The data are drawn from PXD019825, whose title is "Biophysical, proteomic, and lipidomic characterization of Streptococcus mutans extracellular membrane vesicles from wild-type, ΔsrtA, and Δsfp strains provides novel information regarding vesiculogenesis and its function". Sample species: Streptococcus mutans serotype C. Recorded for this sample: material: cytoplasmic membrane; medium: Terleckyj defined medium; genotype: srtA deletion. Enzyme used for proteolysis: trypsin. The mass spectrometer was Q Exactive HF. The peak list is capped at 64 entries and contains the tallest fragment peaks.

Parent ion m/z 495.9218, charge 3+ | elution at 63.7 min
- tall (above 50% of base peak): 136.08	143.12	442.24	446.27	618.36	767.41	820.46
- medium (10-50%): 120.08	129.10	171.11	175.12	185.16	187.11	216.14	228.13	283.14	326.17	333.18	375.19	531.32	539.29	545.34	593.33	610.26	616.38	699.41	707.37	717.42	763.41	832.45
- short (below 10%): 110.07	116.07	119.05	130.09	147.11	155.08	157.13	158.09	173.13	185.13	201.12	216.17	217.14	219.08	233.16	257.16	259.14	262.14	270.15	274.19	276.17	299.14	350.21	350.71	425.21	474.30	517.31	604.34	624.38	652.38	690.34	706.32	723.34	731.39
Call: YFQNGIM(ox)AVGLTR - firm, 99%
Mass error: -0.7 ppm
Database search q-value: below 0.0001
Protein match: Glucosyltransferase-SI (gtfC, P13470)
Taxon: Streptococcus mutans
Residues whose order the peaks leave open: Y1-G5, G10-L11
Marked peaks: 120.08 (imm(F)) | 136.08 (imm(Y)) | 158.09 (y1-NH3) | 175.12 (y1) | 228.13 (internal-AVG) | 259.14 (y2-NH3) | 276.17 (y2) | 283.14 (a2) | 446.27 (y4) | 545.34 (y5) | 610.26 (b5) | 616.38 (y6) | 699.41 (y7-CH4SO) | 706.32 (b6-NH3) | 723.34 (b6) | 763.41 (y7)